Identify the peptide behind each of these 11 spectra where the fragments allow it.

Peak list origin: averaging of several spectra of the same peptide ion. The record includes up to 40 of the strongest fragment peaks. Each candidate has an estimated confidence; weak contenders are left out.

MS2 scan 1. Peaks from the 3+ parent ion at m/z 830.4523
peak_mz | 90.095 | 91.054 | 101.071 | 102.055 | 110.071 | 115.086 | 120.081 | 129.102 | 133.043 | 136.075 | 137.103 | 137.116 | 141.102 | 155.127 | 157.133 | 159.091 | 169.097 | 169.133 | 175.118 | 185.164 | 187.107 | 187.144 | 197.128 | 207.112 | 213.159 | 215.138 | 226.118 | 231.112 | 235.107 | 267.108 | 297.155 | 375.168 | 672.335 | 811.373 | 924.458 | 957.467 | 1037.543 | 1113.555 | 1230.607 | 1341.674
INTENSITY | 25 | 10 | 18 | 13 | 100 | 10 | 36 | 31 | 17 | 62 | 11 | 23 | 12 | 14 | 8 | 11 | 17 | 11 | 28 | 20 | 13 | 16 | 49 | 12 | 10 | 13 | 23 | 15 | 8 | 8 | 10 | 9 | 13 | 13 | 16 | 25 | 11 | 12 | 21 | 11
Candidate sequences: {"TLC(+57.02)LHEGIIPALESSHALAHALK(+8.01)": 0.90}
Interpreted peaks: immonium E at 102.055; immonium H at 110.071; immonium C(cam) at 133.043; y_1-H2O at 137.116; y_1 at 155.127; a_2 at 187.144; b_2-H2O at 197.128; b_2 at 215.138; b_3 at 375.168; b_7 at 811.373; b_8 at 924.458; b_9 at 1037.543

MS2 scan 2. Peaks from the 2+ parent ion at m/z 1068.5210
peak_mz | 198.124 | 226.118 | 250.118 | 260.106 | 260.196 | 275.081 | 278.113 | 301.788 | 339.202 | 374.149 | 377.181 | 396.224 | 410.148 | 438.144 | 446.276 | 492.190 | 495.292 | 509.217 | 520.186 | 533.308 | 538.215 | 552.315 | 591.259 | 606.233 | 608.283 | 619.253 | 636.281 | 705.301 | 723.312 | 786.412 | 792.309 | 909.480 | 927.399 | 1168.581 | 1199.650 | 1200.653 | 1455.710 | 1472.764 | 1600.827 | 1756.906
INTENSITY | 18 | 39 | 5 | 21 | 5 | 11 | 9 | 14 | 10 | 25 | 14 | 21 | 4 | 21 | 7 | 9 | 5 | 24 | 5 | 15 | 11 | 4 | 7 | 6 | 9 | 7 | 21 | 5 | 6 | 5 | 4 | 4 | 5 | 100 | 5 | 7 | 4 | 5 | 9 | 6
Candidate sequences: {"NKPGVY(+79.97)TKVC(+57.02)NYVSWIK": 0.65, "NKPGVYT(+79.97)KVC(+57.02)NYVSWIK": 0.20}
Positional isomers that this scan does not fully resolve.
Interpreted peaks, taking the likeliest candidate: b_2-NH3 at 226.118; y_2 at 260.196; internal VC(+57.02)N at 374.149; internal NYV at 377.181; internal C(+57.02)NY at 438.144; y_3 at 446.276; y_4 at 533.308; y_7 at 909.480; y_9 at 1168.581

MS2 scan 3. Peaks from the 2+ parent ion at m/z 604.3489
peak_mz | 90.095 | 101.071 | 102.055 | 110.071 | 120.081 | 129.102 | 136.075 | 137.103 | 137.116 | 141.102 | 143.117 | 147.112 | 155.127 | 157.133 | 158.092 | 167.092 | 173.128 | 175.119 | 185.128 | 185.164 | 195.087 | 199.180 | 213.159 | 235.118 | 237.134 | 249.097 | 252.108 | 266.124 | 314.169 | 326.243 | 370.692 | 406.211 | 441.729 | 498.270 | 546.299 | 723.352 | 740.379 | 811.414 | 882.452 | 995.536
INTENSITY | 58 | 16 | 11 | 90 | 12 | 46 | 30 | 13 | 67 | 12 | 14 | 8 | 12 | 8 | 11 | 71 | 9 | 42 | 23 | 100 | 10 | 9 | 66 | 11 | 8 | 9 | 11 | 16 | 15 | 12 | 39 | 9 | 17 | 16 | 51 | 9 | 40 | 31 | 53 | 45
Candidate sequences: {"VIIAAHGNS(+57.02)LR": 0.99}
Interpreted peaks: immonium H at 110.071; internal IA-CO at 157.133; y_1-NH3 at 158.092; internal HG-CO at 167.092; y_1 at 175.119; internal IA at 185.128; a_2 at 185.164; internal HG at 195.087; b_2 at 213.159; internal AHG at 266.124; b_3 at 326.243; y_6++ at 370.692; y_7++ at 406.211; y_8++ at 441.729; y_9++ at 498.270; y_4 at 546.299; y_6-NH3 at 723.352; y_6 at 740.379; y_7 at 811.414; y_8 at 882.452; y_9 at 995.536

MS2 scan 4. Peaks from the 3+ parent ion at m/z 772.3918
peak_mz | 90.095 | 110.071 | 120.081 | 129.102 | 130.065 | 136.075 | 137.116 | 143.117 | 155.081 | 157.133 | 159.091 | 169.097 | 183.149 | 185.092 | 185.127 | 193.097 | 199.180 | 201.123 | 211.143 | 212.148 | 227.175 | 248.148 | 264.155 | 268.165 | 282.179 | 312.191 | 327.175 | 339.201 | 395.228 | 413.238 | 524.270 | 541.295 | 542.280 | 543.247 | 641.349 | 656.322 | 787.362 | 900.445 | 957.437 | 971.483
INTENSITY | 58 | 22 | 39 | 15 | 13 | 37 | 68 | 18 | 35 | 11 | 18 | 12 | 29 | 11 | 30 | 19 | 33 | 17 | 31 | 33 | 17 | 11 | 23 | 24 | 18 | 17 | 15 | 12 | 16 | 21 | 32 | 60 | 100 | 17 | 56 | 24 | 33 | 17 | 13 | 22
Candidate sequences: {"IIGIDLGTTNSC(+57.02)VAIMDGTTPR(+10.01)": 0.90}
Interpreted peaks: y_1 at 185.127; a_2 at 199.180; b_2 at 227.175; y_2 at 282.179; y_5-NH3 at 524.270; y_5 at 541.295; y_6 at 656.322; y_7 at 787.362; y_8 at 900.445; y_9 at 971.483

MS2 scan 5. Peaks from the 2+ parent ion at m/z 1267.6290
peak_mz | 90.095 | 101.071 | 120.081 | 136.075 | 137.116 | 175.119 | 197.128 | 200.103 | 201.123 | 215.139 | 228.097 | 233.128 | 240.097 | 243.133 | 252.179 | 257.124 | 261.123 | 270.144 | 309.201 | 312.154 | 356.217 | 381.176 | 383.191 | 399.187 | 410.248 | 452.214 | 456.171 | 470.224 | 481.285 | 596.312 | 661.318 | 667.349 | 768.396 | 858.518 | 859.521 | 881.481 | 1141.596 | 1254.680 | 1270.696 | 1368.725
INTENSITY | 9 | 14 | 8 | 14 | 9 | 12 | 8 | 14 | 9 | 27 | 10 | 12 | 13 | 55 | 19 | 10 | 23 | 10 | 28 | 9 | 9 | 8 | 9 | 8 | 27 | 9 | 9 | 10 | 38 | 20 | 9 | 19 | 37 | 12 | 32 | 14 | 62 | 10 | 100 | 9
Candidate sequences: {"IELSSAQQTDVN(+0.98)LPYITADATGPK(+0.98)": 0.30, "IELSSAQ(+0.98)QTDVNLPYITADATGPK(+0.98)": 0.15, "IELSSAQQ(+0.98)TDVNLPYITADATGPK(+0.98)": 0.15, "none of these": 0.40}
Positional isomers that this scan does not fully resolve.
Interpreted peaks, taking the likeliest candidate: immonium Q at 101.071; immonium Y at 136.075; a_2 at 215.139; b_2 at 243.133; b_3 at 356.217

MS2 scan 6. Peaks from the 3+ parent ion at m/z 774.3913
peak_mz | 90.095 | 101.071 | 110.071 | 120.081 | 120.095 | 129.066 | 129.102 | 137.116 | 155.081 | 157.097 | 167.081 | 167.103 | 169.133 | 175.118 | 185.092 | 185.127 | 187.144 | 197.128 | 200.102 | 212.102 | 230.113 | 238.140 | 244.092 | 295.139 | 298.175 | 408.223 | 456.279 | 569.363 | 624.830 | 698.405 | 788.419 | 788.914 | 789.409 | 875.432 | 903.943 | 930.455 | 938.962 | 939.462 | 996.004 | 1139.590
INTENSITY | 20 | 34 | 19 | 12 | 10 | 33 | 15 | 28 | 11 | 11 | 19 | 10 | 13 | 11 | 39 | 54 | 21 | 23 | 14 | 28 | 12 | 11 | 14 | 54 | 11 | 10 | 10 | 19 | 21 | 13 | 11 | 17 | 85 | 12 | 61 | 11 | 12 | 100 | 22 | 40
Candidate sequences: {"GATTIAGGDGSR(+10.01)QPSQEELSIAR(+10.01)": 0.99}
Interpreted peaks: a_2 at 101.071; b_2 at 129.066; internal PS-CO at 157.097; internal PS-H2O at 167.081; internal PS at 185.092; y_1 at 185.127; b_3-H2O at 212.102; b_3 at 230.113; y_4 at 456.279; y_5 at 569.363; y_6 at 698.405; y_14++ at 789.409; y_16++ at 875.432; y_17++ at 903.943; y_18-H2O++ at 930.455; y_18++ at 939.462; y_19++ at 996.004; y_10 at 1139.590

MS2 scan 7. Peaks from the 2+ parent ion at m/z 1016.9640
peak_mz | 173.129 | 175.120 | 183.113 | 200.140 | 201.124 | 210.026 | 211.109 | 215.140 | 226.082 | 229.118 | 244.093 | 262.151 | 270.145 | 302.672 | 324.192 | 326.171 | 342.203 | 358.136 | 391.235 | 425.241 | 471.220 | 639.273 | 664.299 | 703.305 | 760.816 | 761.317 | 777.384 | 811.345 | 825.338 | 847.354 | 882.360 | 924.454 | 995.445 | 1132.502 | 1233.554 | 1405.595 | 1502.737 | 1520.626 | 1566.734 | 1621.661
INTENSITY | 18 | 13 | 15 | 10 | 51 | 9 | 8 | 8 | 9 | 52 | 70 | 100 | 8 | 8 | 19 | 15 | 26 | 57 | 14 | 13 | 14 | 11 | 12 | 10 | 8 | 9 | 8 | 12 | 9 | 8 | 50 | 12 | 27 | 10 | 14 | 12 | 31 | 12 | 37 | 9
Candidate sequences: {"EVLATNGDTHLGGEDFDSR": 0.99}
Interpreted peaks: y_1 at 175.120; a_2 at 201.124; b_2-H2O at 211.109; internal GGE-H2O at 226.082; b_2 at 229.118; internal GGE at 244.093; y_2 at 262.151; b_3-H2O at 324.192; b_3 at 342.203; y_5 at 639.273; y_13++ at 703.305; y_7 at 825.338; y_8 at 882.360; y_9 at 995.445; y_10 at 1132.502; y_11 at 1233.554; y_13 at 1405.595

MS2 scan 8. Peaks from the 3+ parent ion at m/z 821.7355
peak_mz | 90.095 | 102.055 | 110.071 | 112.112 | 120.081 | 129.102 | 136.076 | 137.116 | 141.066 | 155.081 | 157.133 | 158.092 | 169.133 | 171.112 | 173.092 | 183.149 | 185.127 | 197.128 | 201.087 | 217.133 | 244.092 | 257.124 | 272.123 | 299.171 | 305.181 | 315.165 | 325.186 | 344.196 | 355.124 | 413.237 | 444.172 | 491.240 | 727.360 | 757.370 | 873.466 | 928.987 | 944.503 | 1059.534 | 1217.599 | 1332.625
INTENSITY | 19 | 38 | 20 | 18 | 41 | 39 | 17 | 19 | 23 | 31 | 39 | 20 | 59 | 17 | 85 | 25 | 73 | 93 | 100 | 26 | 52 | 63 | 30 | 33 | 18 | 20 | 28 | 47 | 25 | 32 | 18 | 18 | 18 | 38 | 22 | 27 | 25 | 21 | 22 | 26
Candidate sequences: {"AEAGDVANAILDGTDA(+42.05)VM(+15.99)LSGESAK": 0.60, "none of these": 0.40}
Interpreted peaks: immonium E at 102.055; y_1-H2O at 129.102; a_2 at 173.092; b_2 at 201.087; internal AGD at 244.092; internal ANA at 257.124; b_3 at 272.123; internal NAI at 299.171; y_3 at 305.181; internal AILD at 413.237; b_5 at 444.172; y_5 at 491.240; y_9-CH4SO at 873.466

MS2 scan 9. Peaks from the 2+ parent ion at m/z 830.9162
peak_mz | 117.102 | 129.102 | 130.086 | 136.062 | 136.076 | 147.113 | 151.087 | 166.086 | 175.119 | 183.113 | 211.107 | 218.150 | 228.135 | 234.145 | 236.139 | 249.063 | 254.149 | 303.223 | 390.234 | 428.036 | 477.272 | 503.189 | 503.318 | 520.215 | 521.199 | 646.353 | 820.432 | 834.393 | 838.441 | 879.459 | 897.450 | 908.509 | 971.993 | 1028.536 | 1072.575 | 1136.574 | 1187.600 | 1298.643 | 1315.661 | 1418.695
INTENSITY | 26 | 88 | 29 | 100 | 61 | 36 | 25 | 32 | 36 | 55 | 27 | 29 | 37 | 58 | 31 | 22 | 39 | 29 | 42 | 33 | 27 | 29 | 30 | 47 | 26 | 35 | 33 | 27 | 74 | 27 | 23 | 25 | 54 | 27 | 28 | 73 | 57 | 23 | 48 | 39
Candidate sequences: {"M(+15.99)AKQDYYEILGVSK": 0.90}
Interpreted peaks: y_1-H2O at 129.102; y_1-NH3 at 130.086; immonium Y at 136.076; y_1 at 147.113; y_2 at 234.145; y_4 at 390.234; y_5 at 503.318; y_8 at 908.509

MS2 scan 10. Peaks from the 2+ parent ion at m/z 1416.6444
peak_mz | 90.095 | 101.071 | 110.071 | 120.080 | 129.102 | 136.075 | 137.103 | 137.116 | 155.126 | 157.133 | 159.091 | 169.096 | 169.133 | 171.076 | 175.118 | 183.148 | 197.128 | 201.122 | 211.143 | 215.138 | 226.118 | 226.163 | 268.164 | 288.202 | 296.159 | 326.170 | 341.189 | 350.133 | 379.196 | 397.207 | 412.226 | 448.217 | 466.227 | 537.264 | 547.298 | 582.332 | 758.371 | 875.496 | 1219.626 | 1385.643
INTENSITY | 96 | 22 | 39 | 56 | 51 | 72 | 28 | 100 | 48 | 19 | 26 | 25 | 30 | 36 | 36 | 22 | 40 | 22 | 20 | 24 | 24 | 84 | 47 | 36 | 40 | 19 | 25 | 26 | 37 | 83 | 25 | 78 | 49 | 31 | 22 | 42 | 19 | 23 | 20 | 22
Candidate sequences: {"QAITSAGTGC(+39.99)MAALDAER(+39.99)YLDGLADAK(+39.99)": 0.60, "none of these": 0.40}
Interpreted peaks: a_1 at 101.071; immonium Y at 136.075; y_1-H2O at 169.096; b_3-NH3 at 296.159; b_4-NH3 at 397.207

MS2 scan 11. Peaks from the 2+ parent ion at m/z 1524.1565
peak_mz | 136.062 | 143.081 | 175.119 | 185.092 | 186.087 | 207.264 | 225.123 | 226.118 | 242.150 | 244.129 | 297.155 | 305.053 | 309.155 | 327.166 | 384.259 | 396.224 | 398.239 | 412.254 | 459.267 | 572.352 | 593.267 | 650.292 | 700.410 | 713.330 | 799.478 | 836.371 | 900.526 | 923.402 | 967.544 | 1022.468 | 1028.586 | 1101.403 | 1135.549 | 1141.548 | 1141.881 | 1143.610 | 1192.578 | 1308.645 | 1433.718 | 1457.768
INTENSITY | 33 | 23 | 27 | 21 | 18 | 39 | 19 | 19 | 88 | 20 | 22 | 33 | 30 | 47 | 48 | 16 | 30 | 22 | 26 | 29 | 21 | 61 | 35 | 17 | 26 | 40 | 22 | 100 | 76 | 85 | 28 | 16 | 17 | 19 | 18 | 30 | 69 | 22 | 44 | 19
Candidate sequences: {"DS(+79.97)C(+57.02)QGDSGGPVVCSGKLQGIVSWGSGCAQK": 0.45, "DSC(+57.02)QGDS(+79.97)GGPVVCSGKLQGIVSWGSGCAQK": 0.25, "DSC(+57.02)QGDSGGPVVCS(+79.97)GKLQGIVSWGSGCAQK": 0.20}
Positional isomers that this scan does not fully resolve.
Interpreted peaks, taking the likeliest candidate: internal QGIV at 398.239; internal LQGI at 412.254; y_6 at 593.267; y_7 at 650.292; y_8 at 836.371; y_9 at 923.402; y_10 at 1022.468; y_11 at 1135.549; y_12 at 1192.578; y_14 at 1433.718

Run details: Sample origin: Escherichia coli. Fragmentation type: HCD.